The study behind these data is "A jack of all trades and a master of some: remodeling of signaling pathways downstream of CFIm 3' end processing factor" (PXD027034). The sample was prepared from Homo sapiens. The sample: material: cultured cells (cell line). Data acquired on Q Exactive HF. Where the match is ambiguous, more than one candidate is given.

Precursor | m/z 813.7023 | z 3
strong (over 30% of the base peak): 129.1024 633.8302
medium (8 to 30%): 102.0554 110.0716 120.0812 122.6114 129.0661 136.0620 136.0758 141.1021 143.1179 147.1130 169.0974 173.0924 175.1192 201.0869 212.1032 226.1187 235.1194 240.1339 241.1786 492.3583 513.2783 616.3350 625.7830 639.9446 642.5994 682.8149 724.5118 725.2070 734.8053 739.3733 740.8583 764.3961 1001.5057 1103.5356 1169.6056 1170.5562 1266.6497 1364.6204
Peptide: not identified
Measured neutral mass: 2438.085 Da